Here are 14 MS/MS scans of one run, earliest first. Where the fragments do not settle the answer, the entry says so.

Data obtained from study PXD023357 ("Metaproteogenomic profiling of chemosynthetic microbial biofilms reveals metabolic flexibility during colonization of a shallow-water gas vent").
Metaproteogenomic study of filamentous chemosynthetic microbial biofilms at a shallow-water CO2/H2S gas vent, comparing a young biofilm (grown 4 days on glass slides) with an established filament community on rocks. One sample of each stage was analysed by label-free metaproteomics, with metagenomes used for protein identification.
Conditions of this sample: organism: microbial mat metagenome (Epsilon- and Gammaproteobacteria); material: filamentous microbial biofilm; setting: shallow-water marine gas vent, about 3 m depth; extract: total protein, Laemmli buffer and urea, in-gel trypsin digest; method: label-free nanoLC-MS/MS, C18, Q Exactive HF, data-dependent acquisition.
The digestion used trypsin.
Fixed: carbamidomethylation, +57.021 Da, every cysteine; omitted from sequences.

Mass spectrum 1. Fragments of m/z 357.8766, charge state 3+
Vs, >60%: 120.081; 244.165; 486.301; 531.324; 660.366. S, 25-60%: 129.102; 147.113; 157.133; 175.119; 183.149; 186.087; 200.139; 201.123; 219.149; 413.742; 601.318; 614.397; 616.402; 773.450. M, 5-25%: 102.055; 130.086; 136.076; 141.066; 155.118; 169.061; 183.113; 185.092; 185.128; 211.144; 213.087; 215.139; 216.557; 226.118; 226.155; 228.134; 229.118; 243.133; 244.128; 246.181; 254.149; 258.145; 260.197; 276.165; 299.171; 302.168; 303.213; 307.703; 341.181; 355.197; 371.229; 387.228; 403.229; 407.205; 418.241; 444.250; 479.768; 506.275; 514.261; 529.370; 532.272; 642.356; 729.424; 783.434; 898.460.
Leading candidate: LANIELDRK (confident)
Theoretical neutral mass: 1070.6084 Da
Error: -0.4 ppm
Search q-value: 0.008
Order taken from the database: none
Peak labels: Imm-E (102.055), y1-18 (129.102), y1-17 (130.086), y1 (147.113), a2 (157.133), b2 (185.128), b3 (299.171), y2 (303.213), y6^2 (387.228), y3 (418.241), y7^2 (444.250), y8^2 (479.768), int. ELDR (514.261), y4 (531.324), y5-18 (642.356), y5 (660.366), y6 (773.450)

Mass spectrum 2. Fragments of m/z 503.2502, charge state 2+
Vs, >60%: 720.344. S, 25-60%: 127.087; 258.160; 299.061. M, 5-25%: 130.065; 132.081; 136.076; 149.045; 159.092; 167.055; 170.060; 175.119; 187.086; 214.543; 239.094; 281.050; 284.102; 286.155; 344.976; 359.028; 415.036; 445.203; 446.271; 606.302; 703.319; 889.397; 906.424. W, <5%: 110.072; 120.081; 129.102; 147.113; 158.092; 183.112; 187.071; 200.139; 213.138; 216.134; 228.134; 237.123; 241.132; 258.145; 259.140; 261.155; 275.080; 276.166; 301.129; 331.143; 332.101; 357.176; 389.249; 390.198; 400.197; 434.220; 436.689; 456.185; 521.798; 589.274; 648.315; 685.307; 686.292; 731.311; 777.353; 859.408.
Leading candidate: VWNCGLTR (confident)
Theoretical neutral mass: 1004.4862 Da
Error: -0.3 ppm
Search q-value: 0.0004
Order taken from the database: none
Peak labels: y1-17 (158.092), Imm-W (159.092), y1 (175.119), a2 (258.160), y2-17 (259.140), int. NC (275.080), y2 (276.166), b2 (286.155), int. WN (301.129), int. CGL (331.143), int. NCG (332.101), y3 (389.249), b3 (400.197), y7-17^2 (445.203), y4 (446.271), y5-17 (589.274), y5 (606.302), y6-17 (703.319), y6 (720.344), y7-17 (889.397), y7 (906.424)

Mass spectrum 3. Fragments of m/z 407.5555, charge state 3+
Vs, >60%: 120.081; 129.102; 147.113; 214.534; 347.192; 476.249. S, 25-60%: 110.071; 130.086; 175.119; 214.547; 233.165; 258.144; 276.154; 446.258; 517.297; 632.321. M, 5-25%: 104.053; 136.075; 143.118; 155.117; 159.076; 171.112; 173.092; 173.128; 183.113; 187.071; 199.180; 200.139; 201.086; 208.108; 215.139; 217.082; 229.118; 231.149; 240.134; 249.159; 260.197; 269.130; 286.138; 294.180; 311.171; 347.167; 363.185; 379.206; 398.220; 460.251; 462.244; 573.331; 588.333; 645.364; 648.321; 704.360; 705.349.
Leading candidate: KAEFIDAVAEK (confident)
Theoretical neutral mass: 1219.6449 Da
Error: -0.1 ppm
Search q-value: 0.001
Order taken from the database: K1-A2, E3-F4
Peak labels: Imm-F (120.081), y1-18 (129.102), y1-17 (130.086), int. AV-28 (143.118), y1 (147.113), int. DA-28 (159.076), int. AV (171.112), int. AE-28 (173.092), b2-17 (183.113), int. DA (187.071), b2 (200.139), int. AE (201.086), int. ID (229.118), y2-18 (258.144), y2 (276.154), int. DAV (286.138), b3-18 (311.171), y3 (347.192), y4 (446.258), b4 (476.249), y5 (517.297), y6 (632.321), b6 (704.360)
Probably mixed in: HIGAHGWWTR [z=3] - y1 (175.119), b4 (379.206), y3 (462.244), y4 (648.321), y5 (705.349)

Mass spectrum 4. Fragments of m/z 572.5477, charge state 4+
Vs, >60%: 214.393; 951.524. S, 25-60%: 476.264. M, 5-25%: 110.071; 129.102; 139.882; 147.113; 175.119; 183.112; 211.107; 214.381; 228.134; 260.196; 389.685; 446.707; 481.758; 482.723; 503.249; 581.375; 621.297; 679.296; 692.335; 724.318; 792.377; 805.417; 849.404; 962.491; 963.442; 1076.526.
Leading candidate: INAVAHACPAALM(+15.99)PGSEHLALK (probable)
Theoretical neutral mass: 2286.1613 Da
Error: +0.2 ppm
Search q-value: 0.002
Order taken from the database: I1-N2, A3-A10, L12-M13, P14-E17, H18-A20
Peak labels: Imm-H (110.071), y1-18 (129.102), y1 (147.113), b2-17 (211.107), b2 (228.134), y2 (260.196), y9^2 (476.264), b10^2 (503.249), y5 (581.375), int. PGSEHL (621.297), y9 (951.524), b11 (1076.526)

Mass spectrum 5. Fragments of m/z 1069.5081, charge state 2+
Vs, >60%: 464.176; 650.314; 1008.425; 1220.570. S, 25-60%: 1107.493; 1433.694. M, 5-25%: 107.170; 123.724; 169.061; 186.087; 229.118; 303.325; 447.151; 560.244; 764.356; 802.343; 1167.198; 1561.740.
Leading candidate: ANYDIQNVLVEDNPNYEK (confident)
Theoretical neutral mass: 2136.9964 Da
Error: +2.5 ppm
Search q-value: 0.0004
Order taken from the database: A1-N2, Y3-D4, N7-V8, E11-D12, P14-K18
Peak labels: b2-17 (169.061), b2 (186.087), int. DI (229.118), b4-17 (447.151), b4 (464.176), y5 (650.314), y6 (764.356), y8 (1008.425), y9 (1107.493), y10 (1220.570), y12 (1433.694), y13 (1561.740)

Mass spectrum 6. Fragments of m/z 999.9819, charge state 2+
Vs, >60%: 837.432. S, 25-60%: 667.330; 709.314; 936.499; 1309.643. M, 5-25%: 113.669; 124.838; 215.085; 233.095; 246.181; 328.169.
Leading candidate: MTITNENCVVGIEYEVK (probable)
Theoretical neutral mass: 1997.9438 Da
Error: +2.7 ppm
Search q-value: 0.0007
Order taken from the database: M1-T2, I3-E6, N7-V9, G11-I12, E13-E15, V16-K17
Peak labels: b2-18 (215.085), b2 (233.095), y2 (246.181), b3-18 (328.169), y5 (667.330), y7 (837.432), y8 (936.499), y11 (1309.643)

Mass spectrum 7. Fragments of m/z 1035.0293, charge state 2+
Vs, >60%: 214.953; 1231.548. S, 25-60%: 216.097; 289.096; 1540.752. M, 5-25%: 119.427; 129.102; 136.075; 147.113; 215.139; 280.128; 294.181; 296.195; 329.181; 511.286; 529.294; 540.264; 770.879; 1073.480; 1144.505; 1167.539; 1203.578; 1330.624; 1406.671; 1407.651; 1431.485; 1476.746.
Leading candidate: VTLNTPLVSAAM(+15.99)DTVTEYK (probable)
Theoretical neutral mass: 2068.0398 Da
Error: +2.0 ppm
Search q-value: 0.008
Order taken from the database: V1-T5, P6-L7, A11-V15, T16-Y18
Peak labels: y1-18 (129.102), Imm-Y (136.075), y1 (147.113), int. TL (215.139), int. NT (216.097), b3-18 (296.195), int. TLN (329.181), b5-18 (511.286), b5 (529.294), y4 (540.264), y14^2 (770.879), y9 (1073.480), y10 (1144.505), y11 (1231.548), y12 (1330.624), y14-64 (1476.746), y14 (1540.752)

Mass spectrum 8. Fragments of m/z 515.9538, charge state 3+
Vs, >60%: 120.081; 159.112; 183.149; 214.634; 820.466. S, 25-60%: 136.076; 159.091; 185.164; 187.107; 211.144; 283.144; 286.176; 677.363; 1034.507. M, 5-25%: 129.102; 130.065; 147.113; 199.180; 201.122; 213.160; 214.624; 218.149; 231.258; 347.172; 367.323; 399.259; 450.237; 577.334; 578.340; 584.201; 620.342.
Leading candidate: SVVIIGGGWGGLTMAK (confident)
Theoretical neutral mass: 1544.8385 Da
Error: +0.7 ppm
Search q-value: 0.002
Order taken from the database: S1-V2, G6-W9, G11-L12, T13-M14
Peak labels: y1-18 (129.102), y1 (147.113), Imm-W (159.091), a2 (159.112), b2 (187.107), y2-17 (201.122), y2 (218.149), b3 (286.176), b4 (399.259), y4 (450.237), y6 (620.342), y7 (677.363), y11 (1034.507)

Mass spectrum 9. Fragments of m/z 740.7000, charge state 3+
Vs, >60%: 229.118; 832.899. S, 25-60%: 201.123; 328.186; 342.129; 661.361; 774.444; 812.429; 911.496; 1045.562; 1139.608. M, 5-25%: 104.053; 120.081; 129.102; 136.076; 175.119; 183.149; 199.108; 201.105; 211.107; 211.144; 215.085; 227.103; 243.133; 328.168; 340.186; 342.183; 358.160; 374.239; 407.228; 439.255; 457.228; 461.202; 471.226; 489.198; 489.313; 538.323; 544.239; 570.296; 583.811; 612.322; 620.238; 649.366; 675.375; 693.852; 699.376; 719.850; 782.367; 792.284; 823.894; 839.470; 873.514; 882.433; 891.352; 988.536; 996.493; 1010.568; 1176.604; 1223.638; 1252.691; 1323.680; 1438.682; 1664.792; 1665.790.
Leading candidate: VEVEVPEDYMGDVIGDVAKR (probable)
Theoretical neutral mass: 2219.0780 Da
Error: +0.1 ppm
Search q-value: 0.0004
Order taken from the database: V1-E2, P6-E7, Y9-K19
Peak labels: Imm-M (104.053), Imm-Y (136.076), y1 (175.119), a2 (201.123), b2-18 (211.107), b2 (229.118), b3 (328.186), int. PED (342.129), int. EVE (358.160), b4 (457.228), y13^2 (719.850), y15-18^2 (823.894), y15^2 (832.899), y16^2 (882.433), y18^2 (996.493), y12 (1323.680), y15 (1664.792), y15 iso1 (1665.790)

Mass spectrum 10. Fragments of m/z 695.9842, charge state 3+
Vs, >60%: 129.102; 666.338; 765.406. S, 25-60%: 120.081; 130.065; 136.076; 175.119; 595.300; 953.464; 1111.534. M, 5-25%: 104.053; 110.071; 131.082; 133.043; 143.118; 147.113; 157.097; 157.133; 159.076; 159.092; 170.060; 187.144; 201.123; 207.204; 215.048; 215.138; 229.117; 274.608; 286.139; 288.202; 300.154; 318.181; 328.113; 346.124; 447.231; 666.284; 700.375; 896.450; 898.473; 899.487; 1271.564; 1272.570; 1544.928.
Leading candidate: GVEDETLACGTGMVACFIR (confident)
Theoretical neutral mass: 2084.9329 Da
Error: -1.0 ppm
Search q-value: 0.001
Order taken from the database: G1-V2, D4-A8, G10-T11, C16-F17
Peak labels: Imm-M (104.053), Imm-F (120.081), a2 (129.102), int. GT-28 (131.082), Imm-C(cam) (133.043), b2 (157.097), int. GT (159.076), y1 (175.119), int. TL-28 (187.144), int. VE-28 (201.123), int. TL (215.138), int. VE (229.117), b3 (286.139), y2 (288.202), int. DET-18 (328.113), int. DET (346.124), y4 (595.300), y5 (666.338), y6 (765.406), y7 (896.450), y8 (953.464), y10 (1111.534), y11 (1271.564), y11 iso1 (1272.570)

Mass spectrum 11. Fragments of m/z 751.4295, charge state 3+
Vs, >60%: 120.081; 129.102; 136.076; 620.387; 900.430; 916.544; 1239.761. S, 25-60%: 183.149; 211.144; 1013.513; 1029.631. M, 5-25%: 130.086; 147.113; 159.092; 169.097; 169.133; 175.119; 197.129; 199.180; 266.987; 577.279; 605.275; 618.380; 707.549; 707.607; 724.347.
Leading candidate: EGVEKDELIPLLNAILETKK (probable)
Theoretical neutral mass: 2251.2675 Da
Error: -0.4 ppm
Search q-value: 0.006
Order taken from the database: E1-L8, P10-L11, N13-I15, L16-K19
Peak labels: y1-18 (129.102), y1-17 (130.086), y1 (147.113), y5 (618.380), y11^2 (620.387), b8 (900.430), y8 (916.544), b9 (1013.513), y9 (1029.631), y11 (1239.761)

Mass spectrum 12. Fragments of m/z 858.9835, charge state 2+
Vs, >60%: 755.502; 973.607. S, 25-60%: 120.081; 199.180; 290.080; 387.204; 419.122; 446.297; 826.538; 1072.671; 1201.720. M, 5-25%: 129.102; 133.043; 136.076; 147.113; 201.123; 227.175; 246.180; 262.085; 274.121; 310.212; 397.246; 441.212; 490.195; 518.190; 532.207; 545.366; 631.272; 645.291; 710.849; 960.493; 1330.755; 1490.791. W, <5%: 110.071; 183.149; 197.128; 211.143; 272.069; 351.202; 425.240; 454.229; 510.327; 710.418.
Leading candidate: IICEEVFAPIVSLVK (confident)
Theoretical neutral mass: 1715.9532 Da
Error: -0.4 ppm
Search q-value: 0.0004
Order taken from the database: P9-I10, S12-L13
Peak labels: Imm-F (120.081), y1-18 (129.102), Imm-C(cam) (133.043), y1 (147.113), int. PI-28 (183.149), a2 (199.180), int. SL (201.123), int. PI (211.143), b2 (227.175), y2 (246.180), int. CE-28 (262.085), int. CE-18 (272.069), int. IC (274.121), int. CE (290.080), int. PIV (310.212), b3 (387.204), int. PIVS (397.246), int. CEE (419.122), y4 (446.297), int. PIVSL (510.327), int. CEEV (518.190), int. ICEE (532.207), y5 (545.366), b5 (645.291), y7 (755.502), y8 (826.538), y9 (973.607), y10 (1072.671), y11 (1201.720), y12 (1330.755), y13 (1490.791)

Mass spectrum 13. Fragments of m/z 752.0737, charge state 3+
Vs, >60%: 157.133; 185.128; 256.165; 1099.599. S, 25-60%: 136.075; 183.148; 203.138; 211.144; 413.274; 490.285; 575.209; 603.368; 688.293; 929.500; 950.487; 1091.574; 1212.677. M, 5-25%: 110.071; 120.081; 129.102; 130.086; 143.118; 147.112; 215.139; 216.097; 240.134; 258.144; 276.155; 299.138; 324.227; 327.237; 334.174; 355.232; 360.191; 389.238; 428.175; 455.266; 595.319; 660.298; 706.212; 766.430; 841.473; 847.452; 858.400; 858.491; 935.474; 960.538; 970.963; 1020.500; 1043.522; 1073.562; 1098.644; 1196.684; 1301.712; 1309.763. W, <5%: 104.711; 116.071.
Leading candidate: AIAVPSQDM(+15.99)ILGLYYLTLEK (confident)
Theoretical neutral mass: 2253.1967 Da
Error: +1.2 ppm
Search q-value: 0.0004
Order taken from the database: A1-I2, P5-I10, G12-L13
Peak labels: y1-18 (129.102), y1-17 (130.086), Imm-Y (136.075), y1 (147.112), a2 (157.133), b2 (185.128), int. LT (215.139), int. SQ (216.097), b3 (256.165), y2-18 (258.144), y2 (276.155), a4 (327.237), int. GLY (334.174), b4 (355.232), y3 (389.238), int. PSQD (428.175), y4 (490.285), int. PSQDM(+15.99) (575.209), y5 (603.368), int. PSQDM(+15.99)I (688.293), y6 (766.430), y7 (929.500), y16^2 (950.487), y9 (1099.599), y10 (1212.677)

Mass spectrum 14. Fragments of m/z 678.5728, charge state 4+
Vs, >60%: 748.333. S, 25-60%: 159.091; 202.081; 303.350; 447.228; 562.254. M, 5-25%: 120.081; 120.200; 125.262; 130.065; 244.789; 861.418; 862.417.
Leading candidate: SNFMSYLIHSVWQQEIWDSNAR (possible)
Peak labels: Imm-F (120.081), Imm-W (159.091), b2 (202.081), y4 (447.228), y5 (562.254), y6 (748.333), y7 (861.418), y7 iso1 (862.417)